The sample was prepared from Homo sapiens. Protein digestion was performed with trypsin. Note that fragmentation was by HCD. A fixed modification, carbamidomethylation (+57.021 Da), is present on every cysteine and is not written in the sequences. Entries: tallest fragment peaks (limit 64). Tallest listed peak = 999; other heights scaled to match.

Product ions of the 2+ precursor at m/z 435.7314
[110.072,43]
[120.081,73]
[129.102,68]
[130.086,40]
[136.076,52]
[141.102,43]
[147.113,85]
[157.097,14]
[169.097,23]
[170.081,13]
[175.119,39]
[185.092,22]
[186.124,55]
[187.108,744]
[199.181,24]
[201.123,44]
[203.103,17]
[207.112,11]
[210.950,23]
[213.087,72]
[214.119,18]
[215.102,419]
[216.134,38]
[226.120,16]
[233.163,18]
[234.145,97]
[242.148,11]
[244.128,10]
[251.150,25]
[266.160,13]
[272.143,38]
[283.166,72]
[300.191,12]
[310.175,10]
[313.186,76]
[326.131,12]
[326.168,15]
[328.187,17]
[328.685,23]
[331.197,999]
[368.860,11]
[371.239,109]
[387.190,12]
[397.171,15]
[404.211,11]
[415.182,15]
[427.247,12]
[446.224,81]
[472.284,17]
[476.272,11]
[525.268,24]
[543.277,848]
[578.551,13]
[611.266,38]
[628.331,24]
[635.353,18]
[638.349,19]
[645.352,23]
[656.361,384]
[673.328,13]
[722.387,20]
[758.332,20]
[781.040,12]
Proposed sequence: N(+0.98)VIPDPSK
Assignment confidence: 99%
Precursor error: -1.4 ppm | Explained intensity: 80% | Bonds covered: 6 of 7
Peak assignments: y3+ at 331.20 | y5+ at 543.28 | a2+ at 187.11 | b2+ at 215.10 | y6+ at 656.36 | y2+ at 234.15 | y1+ at 147.11 | y4+ at 446.22 | y3-H2O+ at 313.19 | internal-PD at 213.09 | y1-H2O+ at 129.10 | y1-NH3+ at 130.09 | y5++ at 272.14 | y2-H2O+ at 216.13 | y5-H2O+ at 525.27 | y6++ at 328.69 | internal-PS at 185.09 | y6-H2O+ at 638.35 | b3+ at 328.19 | internal-IPD at 326.17 | internal-PDPS at 397.17 | internal-PS-CO at 157.10 | a3+ at 300.19 | b3-H2O+ at 310.18